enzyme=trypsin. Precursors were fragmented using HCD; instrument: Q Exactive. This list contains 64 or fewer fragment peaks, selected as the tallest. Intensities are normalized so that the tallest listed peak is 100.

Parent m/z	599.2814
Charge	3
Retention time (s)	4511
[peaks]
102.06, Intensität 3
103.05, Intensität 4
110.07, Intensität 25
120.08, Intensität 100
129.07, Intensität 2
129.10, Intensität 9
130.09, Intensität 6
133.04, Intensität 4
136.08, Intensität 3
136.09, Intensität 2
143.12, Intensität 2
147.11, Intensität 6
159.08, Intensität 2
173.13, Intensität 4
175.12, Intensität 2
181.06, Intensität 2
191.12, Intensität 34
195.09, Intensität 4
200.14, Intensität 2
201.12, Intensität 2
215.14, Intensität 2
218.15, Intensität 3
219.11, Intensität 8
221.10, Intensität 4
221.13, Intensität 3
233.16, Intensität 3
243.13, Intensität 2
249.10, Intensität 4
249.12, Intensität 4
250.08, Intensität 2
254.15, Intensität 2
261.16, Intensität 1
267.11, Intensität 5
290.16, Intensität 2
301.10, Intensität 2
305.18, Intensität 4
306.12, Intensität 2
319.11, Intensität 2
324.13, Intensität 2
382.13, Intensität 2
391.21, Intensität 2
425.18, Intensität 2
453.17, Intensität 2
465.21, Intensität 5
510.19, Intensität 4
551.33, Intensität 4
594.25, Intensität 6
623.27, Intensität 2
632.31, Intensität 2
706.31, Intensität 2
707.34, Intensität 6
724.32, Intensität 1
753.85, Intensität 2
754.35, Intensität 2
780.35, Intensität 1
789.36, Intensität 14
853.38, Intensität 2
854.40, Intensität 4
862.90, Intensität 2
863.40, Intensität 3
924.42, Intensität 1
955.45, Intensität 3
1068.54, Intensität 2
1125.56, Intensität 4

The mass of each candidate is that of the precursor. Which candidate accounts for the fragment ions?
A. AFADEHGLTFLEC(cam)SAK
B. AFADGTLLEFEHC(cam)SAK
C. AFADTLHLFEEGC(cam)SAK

A: AFADEHGLTFLEC(cam)SAK.

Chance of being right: 99%
Fragment assignments: 102.06 = immonium E, 110.07 = immonium H, 120.08 = immonium F, 129.10 = y1-H2O, 130.09 = y1-NH3, 133.04 = immonium C(cam), 147.11 = y1, 159.08 = int(SA), 191.12 = a2, 195.09 = int(HG), 200.14 = y2-H2O, 201.12 = y2-NH3, 215.14 = int(LT), 218.15 = y2, 219.11 = b2, 221.13 = int(TF-CO), 233.16 = int(FL-CO), 243.13 = int(LE), 249.10 = int(EH-H2O), 249.12 = int(TF), 261.16 = int(FL), 267.11 = int(EH), 301.10 = int(C(cam)SA-H2O), 305.18 = y3, 306.12 = int(EHG-H2O), 319.11 = int(C(cam)SA), 324.13 = int(EHG), 382.13 = int(DEH), 453.17 = int(ADEH), 465.21 = y4, 594.25 = y5, 707.34 = y6, 753.85 = y13 2+, 754.35 = y13 2+ iso1, 780.35 = y14-H2O 2+, 789.36 = y14 2+, 854.40 = y7, 862.90 = y15 2+, 863.40 = y15 2+ iso1, 924.42 = b9-H2O, 955.45 = y8, 1068.54 = y9, 1125.56 = y10